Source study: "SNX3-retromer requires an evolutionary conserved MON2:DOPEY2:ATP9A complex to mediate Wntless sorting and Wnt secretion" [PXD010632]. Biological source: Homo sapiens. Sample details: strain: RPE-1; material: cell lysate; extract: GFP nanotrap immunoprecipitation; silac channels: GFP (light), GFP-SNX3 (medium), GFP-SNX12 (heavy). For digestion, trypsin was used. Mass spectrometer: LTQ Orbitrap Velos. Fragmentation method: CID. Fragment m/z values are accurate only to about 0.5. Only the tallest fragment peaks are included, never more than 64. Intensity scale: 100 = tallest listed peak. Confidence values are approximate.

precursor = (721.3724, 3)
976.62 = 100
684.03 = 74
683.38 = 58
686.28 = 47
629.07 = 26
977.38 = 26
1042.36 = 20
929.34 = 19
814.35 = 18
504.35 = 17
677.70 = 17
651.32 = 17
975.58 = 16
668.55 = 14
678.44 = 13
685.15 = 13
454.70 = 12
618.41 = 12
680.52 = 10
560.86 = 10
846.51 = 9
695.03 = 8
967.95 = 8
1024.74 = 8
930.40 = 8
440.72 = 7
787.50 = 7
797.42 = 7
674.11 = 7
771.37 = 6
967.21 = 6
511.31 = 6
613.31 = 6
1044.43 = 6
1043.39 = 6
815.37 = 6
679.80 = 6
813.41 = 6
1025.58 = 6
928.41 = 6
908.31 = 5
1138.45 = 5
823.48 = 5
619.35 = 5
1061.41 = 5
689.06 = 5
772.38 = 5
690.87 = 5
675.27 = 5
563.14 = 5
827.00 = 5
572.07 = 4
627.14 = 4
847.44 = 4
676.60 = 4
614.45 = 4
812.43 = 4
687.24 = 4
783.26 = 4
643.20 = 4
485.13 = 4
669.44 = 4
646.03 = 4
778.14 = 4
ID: IPPYHYIHVLDQNSNVSR(+10)
Reliability: 99%
Not ruled out: none
PTMs: a heavy SILAC label on R18
Molecular formula: C91[13C]6H146N24[15N]4O28
Precursor error: +0.4 ppm
Share of listed intensity explained: 44%
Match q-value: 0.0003
Protein's organism: Homo sapiens
Order taken from the database: P3-Y4, H5-Y6, I7-V9, N13-S14, N15-R18
Fragment ions:
485.13  y(4)
560.86  b(9)++
651.32  y(16)+++
684.03  y(17)+++
686.28  y(6)
687.24  y(6) isotope
771.37  b(6)
814.35  y(7)
815.37  y(7) isotope
846.51  y(14)++
929.34  y(8)
930.40  y(8) isotope
976.62  y(16)++
1042.36  y(9)
1043.39  y(9) isotope